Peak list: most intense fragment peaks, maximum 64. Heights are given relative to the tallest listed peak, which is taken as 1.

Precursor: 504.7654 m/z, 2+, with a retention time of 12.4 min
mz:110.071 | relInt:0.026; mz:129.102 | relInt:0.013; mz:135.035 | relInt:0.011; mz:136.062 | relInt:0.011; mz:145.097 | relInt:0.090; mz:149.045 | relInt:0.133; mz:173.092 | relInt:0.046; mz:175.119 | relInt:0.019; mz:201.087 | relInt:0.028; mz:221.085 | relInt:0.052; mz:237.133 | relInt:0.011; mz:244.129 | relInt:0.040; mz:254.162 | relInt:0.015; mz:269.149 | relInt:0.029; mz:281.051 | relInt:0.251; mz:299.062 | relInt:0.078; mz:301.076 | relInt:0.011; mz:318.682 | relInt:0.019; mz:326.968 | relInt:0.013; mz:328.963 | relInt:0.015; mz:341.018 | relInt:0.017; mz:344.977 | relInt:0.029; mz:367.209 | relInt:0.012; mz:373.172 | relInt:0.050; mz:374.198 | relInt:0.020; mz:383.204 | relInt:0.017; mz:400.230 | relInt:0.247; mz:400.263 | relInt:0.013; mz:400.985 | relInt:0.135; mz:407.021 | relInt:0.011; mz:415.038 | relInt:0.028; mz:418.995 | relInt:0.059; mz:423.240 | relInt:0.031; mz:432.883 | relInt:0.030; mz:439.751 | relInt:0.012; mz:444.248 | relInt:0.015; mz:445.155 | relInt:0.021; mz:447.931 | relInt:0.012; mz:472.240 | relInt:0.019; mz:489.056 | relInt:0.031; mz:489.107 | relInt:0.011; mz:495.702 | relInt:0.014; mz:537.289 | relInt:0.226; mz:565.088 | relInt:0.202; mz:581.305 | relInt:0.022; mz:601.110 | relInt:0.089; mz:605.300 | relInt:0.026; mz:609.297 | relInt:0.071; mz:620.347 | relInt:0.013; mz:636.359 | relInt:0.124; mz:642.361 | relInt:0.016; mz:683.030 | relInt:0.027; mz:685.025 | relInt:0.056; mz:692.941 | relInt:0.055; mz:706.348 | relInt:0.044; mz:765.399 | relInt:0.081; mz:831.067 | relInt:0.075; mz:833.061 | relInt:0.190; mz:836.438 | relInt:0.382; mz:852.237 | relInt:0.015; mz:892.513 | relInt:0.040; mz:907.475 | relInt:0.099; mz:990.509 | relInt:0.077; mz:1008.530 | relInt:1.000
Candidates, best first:
#1 TAAEVHPAGR (99%)
Molecular formula: C42H69N15O14 | Monoisotopic mass: 1007.5148 Da | Matched intensity: 36% | Bonds covered: 8 of 9 | Species: Homo sapiens | Measured neutral mass: 1007.516 Da
Fragment assignments: [(175.119, "y1"), (400.230, "y4"), (537.289, "y5"), (269.149, "y5++"), (636.359, "y6"), (318.682, "y6++"), (765.399, "y7"), (383.204, "y7++"), (836.438, "y8"), (907.475, "y9"), (173.092, "b2"), (244.129, "b3"), (373.172, "b4"), (472.240, "b5"), (609.297, "b6"), (706.348, "b7"), (374.198, "y7-H2O++"), (145.097, "a2"), (444.248, "a5"), (581.305, "a6"), (110.071, "immonium H")]

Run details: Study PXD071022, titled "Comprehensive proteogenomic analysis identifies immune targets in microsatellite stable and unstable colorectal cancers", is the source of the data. The biological source of the sample is Homo sapiens. Frozen tumour tissue was homogenised and lysed in CHAPS. MHC I complexes were immunoprecipitated with W6/32, eluted with acid and peptides desalted on C18 stage tips. Runs used a nanoLC Aurora 25 cm C18 column with a 106 min gradient on an Orbitrap Ascend in DDA mode. Recorded for this sample: material: primary tumor tissue (colon); clinical group: colorectal adenocarcinoma; extract: HLA class I peptides (W6/32 immunoprecipitation). Prep note: protease digestion skipped. Instrument | Orbitrap Ascend.